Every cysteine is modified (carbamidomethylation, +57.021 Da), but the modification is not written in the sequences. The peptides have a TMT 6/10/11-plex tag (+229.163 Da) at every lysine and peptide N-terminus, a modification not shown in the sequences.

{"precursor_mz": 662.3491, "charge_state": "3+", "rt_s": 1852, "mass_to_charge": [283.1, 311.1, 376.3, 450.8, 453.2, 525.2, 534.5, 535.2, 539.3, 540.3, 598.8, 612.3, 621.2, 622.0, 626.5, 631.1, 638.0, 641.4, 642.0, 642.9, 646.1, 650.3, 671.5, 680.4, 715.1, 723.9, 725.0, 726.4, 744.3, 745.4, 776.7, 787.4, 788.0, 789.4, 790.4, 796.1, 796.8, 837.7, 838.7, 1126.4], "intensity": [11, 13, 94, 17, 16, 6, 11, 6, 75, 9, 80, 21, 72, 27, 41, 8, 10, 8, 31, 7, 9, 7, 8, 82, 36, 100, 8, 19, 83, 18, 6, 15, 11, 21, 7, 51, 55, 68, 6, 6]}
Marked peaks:
376.3: y1
539.3: y2
626.5: y3
789.4: y4
621.2: y8 2+
744.3: b5
534.5: b8 2+
598.8: b9 2+
680.4: b10 2+
723.9: b11 2+
612.3: y8-H2O 2+
726.4: b5-H2O
671.5: b10-H2O 2+
715.1: b11-H2O 2+
540.3: y2 isotope
745.4: b5 isotope
790.4: y4 isotope
Proposed peptide: ALQDSPPEEYSYK
Reliability: 90%
Alternative assignments: -
Modifications: only the fixed ones
Chemical formula: C84[13C]8H139N17[15N]2O29
Theoretical neutral mass: 1984.0195 Da
Matched intensity: 66%
Cleavages seen: 6 of 12
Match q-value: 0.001
Neutral mass: 1984.025 Da
Residues whose order the peaks leave open: A1-S5, P6-E8

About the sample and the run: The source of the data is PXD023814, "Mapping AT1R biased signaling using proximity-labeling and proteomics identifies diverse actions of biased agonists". The sample was obtained from Homo sapiens. Sample conditions: material: cells (streptavidin-enriched proximity-labeled proteins); genotype: doxycycline-inducible AT1R-APEX overexpression; extract: biotin-streptavidin enrichment; method: TMT multiplexed labeling, Orbitrap. Protein digestion was performed with trypsin. Dissociation method: CID. MS2 resolution: low (0.5 m/z tolerance).